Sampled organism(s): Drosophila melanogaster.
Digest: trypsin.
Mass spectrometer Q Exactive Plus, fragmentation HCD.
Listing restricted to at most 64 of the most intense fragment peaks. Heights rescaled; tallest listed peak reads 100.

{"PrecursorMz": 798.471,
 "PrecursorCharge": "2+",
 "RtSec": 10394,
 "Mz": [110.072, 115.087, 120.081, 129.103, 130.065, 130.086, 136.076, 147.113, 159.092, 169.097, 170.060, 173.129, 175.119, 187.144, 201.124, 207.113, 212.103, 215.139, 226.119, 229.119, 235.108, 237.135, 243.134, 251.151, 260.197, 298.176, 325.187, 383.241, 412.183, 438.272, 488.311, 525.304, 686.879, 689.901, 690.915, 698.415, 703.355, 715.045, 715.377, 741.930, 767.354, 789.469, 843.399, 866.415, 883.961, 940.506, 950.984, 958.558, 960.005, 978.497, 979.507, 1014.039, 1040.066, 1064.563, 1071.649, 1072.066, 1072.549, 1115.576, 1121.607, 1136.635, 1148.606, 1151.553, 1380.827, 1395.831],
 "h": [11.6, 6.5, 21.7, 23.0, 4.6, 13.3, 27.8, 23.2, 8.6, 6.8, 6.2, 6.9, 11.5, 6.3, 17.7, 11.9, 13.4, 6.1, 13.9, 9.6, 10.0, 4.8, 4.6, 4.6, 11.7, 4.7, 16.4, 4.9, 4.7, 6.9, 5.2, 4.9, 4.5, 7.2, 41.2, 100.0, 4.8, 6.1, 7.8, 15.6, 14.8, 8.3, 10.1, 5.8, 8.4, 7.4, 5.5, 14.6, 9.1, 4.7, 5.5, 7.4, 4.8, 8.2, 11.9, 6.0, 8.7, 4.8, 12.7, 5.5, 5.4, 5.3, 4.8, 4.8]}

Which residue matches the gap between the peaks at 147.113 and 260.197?
Gap of 113.084 observed, consistent with residue mass 113.084 for leucine or isoleucine (L/I).

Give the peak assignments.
[(147.113, "y_1"), (260.197, "y_2"), (488.311, "y_4"), (958.558, "y_8"), (1071.649, "y_9"), (1395.831, "y_12"), (698.415, "y_12^2"), (741.930, "y_13^2"), (201.124, "b_2"), (298.176, "b_3"), (525.304, "b_5"), (129.103, "y_1-18"), (130.086, "y_1-17"), (689.901, "y_12-17^2"), (173.129, "a_2"), (789.469, "precursor-18^2"), (325.187, "internal PNL"), (438.272, "internal PNLI")]

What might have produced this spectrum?
1. LSPNLINKIDEVIK: 99%

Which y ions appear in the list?
y1, y2, y4, y8, y9, y12 and y13.

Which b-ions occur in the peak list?
b2, b3 and b5.